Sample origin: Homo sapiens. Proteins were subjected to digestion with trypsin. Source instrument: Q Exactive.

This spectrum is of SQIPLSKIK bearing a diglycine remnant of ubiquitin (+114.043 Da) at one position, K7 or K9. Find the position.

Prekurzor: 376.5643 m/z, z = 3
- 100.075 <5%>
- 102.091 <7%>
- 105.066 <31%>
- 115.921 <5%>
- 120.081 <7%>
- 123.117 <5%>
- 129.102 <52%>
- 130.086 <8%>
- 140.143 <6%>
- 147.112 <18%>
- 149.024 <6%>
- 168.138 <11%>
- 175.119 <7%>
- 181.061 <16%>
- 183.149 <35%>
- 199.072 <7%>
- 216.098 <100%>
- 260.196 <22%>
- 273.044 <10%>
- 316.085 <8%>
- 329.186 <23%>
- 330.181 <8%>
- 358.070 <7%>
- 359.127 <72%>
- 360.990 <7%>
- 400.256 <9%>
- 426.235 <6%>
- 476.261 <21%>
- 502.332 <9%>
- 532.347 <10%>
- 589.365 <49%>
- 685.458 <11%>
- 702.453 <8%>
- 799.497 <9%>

The modified residue is K7: SQIPLSK(+114.04)IK. The evidence from y1 at 147.112 and y2 at 260.196 fits K7 and not K9.

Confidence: 99%
Labelled peaks: 147.112 = y1; 260.196 = y2; 502.332 = y3; 589.365 = y4; 702.453 = y5; 799.497 = y6; 400.256 = y6 2+; 216.098 = b2; 329.186 = b3; 426.235 = b4; 129.102 = y1-H2O; 130.086 = y1-NH3; 199.072 = b2-NH3